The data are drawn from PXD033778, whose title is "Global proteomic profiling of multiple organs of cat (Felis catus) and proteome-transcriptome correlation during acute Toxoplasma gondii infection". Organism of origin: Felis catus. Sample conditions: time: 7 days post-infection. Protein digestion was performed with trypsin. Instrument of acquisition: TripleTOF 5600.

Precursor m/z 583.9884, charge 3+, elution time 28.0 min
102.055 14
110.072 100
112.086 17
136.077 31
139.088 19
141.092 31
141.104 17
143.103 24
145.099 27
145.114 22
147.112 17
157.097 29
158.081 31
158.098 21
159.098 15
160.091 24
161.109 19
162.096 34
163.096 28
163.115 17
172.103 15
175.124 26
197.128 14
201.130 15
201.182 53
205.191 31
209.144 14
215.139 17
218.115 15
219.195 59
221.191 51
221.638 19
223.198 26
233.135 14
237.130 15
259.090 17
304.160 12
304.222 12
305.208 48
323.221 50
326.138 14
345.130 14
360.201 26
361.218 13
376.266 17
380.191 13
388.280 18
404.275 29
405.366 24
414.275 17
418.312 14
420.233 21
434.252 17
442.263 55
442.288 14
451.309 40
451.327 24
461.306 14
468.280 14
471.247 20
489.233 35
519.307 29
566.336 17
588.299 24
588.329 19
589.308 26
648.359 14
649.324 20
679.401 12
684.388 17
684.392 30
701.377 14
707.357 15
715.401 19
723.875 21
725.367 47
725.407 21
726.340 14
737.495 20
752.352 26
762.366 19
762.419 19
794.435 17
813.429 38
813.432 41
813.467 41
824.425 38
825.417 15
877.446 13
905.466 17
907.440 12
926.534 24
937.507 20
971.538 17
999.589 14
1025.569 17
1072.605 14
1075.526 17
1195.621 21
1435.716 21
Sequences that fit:
- (itraq8)-HLEEIVHVEQGR	99%
Elemental formula: C69[13C]7H124N23[15N]O23
Intensity explained: 27%
Precursor neutral mass: 1748.943 Da
Stretches of unproven order: Q10-R12
Fragment annotation:
imm(E)	102.055
imm(H)	110.072
imm(R-NH3)	112.086
b(1)++	221.638
tag ion	305.208
y(3)	360.201
a(1)	414.275
b(1)	442.263
y(4)	489.233
y(5)	588.299
y(10)-H2O++	589.308
b(3)	684.392
y(6)-H2O	707.357
y(6)	725.367
b(4)	813.432
y(7)	824.425
b(5)	926.534
y(8)	937.507
b(6)	1025.569
y(10)	1195.621